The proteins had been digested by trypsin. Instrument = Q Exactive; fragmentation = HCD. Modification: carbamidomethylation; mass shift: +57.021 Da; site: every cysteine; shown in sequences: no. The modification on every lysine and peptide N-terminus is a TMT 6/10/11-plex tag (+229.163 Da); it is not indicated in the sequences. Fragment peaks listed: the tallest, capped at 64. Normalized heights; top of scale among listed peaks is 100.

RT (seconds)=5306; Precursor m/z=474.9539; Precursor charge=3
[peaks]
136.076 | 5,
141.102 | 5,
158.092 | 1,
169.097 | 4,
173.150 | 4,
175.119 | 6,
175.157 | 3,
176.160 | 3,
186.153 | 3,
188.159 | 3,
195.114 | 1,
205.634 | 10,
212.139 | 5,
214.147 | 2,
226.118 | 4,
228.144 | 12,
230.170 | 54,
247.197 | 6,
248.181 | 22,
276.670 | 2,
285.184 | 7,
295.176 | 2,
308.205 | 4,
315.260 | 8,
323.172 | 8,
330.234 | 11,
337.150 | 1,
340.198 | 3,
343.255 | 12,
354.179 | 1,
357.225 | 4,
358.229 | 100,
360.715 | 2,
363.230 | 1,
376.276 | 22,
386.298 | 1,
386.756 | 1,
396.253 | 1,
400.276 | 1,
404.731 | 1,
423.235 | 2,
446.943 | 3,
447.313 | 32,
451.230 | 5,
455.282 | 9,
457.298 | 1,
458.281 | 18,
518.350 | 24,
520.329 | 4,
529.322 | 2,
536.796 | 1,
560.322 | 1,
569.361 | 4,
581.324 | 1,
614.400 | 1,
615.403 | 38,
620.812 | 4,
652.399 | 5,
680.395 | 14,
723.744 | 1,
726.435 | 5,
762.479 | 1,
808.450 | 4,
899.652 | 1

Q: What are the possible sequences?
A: QPPQQPAAK
P(correct): 99%

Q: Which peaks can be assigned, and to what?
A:
- internal-PA-CO, 141.102
- internal-PA, 169.097
- internal-PP, 195.114
- internal-PQ, 226.118
- tag ion, 230.170
- y(4)^2, 308.205
- internal-PPQ, 323.172
- a(1), 330.234
- internal-PQQ, 354.179
- b(1), 358.229
- y(1), 376.276
- y(2), 447.313
- internal-PPQQ, 451.230
- b(2), 455.282
- y(3), 518.350
- y(4), 615.403
- a(4), 652.399
- b(4), 680.395
- y(5)-NH3, 726.435
- b(5), 808.450

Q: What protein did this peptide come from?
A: Coiled-coil domain-containing protein 86 (CCDC86, Q9H6F5), residues 351 to 359.

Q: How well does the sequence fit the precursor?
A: The expected m/z is 474.9538, making the error +0.2 ppm.